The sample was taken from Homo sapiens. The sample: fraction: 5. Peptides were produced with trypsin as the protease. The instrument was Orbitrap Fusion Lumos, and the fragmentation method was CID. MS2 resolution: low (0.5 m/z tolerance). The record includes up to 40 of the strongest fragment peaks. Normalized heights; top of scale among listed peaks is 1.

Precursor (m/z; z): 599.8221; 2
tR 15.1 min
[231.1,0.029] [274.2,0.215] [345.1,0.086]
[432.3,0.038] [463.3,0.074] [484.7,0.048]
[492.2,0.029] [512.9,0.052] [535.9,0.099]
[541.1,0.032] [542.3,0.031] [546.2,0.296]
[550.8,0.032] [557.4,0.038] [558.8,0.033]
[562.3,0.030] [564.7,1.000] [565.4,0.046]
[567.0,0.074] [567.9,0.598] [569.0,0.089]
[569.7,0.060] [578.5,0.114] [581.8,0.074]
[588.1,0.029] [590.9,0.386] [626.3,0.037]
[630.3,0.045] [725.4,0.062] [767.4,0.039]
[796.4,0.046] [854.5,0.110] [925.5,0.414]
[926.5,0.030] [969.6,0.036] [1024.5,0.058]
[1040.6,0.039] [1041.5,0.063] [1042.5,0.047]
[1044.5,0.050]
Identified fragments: 925.5: b7 | 590.9: precursor-18^2+ | 274.2: y2 | 854.5: y8 | 345.1: b1 | 725.4: b5 | 1024.5: b8 | 796.4: b6 | 630.3: y6 | 767.4: y7 | 432.3: b2 | 626.3: b4 | 926.5: b7 isotope
Peptide: [TMT6plex]-DSHGVAQ[Deamidated]VR [99%]
Chemical formula: C47[13C]4H84N15[15N]O17
Bonds covered: 8 of 8
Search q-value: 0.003
Protein: Small ribosomal subunit protein uS15 (RPS13, P62277)
Taxon: Homo sapiens
Neutral mass: 1197.630 Da
Stretches of unproven order: none